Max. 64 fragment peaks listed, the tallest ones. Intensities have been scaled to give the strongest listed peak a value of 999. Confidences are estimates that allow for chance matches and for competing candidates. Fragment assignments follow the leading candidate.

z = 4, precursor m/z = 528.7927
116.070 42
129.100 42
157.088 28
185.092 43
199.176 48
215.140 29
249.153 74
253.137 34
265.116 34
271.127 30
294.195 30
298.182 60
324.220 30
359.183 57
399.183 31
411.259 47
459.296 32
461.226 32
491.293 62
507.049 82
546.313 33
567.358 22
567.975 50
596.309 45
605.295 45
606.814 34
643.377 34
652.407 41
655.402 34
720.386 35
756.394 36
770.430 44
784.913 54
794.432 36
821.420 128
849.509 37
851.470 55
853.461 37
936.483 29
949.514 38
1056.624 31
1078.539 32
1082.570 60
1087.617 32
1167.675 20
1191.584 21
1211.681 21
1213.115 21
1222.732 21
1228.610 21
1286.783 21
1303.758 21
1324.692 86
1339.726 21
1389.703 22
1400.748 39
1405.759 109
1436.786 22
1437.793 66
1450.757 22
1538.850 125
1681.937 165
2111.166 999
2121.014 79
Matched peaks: 116.070 (y1 +P), 253.137 (y2 +H), 853.461 (y7), 1082.570 (y9 +KT), 1324.692 (y11 +IE), 1437.793 (y12 +L), 1538.850 (y13 +T), 851.470 (y14²⁺ +Y), 567.975 (y14³⁺), 643.377 (y16³⁺ +LL), 185.092 (b2 +SP), 298.182 (b3 +L), 411.259 (b4 +L), 936.483 (y8-H2O), 770.430 (b7-H2O), 491.293 (internal LLYT)
ID: SPLLYTLIEKTMQNVKHP
Match probability: 0.99
Elemental formula: C96H158N24O27S
Calculated monoisotopic mass: 2111.1449 Da
Cleavages seen: 10 of 17
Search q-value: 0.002
Species: Homo sapiens
Measured neutral mass: 2111.142 Da
Order not fixed by the main ion series: S1-P2, I8-E9, K10-T11, M12-K16

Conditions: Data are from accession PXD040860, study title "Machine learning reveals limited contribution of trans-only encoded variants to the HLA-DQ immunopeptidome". Sample organism: Homo sapiens. Conditions of this sample: run type: fraction series; strain: IHW09093; material: HLA-homozygous B lymphoblastoid cells; medium: RPMI with 15% fetal bovine serum and sodium pyruvate; extract: HLA-DQ-bound peptides (SPVL3 antibody affinity eluate); fraction: RP-HPLC fraction 28. Measurement was carried out with no protease digestion. Mass spectrometer used: TripleTOF 5600.